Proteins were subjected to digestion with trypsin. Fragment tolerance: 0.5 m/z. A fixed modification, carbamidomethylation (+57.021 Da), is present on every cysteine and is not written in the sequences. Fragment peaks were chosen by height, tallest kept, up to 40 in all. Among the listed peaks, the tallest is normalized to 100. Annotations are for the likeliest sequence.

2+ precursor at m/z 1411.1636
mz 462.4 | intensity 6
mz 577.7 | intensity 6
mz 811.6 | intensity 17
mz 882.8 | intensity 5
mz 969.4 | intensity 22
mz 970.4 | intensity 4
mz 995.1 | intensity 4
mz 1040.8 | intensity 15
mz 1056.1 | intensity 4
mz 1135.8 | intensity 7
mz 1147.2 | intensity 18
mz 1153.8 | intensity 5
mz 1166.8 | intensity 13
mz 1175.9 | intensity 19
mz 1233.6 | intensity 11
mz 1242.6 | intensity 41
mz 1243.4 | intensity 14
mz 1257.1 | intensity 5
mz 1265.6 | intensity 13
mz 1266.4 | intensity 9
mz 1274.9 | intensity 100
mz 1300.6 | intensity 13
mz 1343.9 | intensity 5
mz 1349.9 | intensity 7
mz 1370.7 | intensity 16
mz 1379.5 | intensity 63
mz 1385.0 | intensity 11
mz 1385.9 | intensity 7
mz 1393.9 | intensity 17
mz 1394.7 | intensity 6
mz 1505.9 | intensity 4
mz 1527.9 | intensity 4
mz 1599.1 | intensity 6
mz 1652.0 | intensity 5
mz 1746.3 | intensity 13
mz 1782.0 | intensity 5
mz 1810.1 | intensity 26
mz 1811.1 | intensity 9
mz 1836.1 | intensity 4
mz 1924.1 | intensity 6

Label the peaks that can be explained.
{"y(4)": 462.4, "y(5)": 577.7, "y(7)": 811.6, "y(8)": 882.8, "y(9)": 969.4, "y(10)": 1040.8, "y(11)": 1153.8, "y(12)": 1300.6, "y(14)": 1527.9, "y(15)": 1599.1, "y(17)": 1810.1, "y(18)": 1924.1, "y(22)++": 1147.2, "y(23)++": 1175.9, "y(25)++": 1274.9, "b(17)": 1782.0, "y(11)-H2O": 1135.8, "y(23)-H2O++": 1166.8, "b(16)-NH3": 1652.0, "b(18)-NH3": 1836.1, "y(9) isotope": 970.4, "y(17) isotope": 1811.1}

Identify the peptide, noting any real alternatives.
WSPTGPGTNNPNANLM(+15.99)LASASFDSTVR (99%)

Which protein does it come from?
F-box-like/WD repeat-containing protein TBL1XR1 (TBL1XR1, Q9BZK7), residues 399 to 425.

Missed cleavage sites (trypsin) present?
No.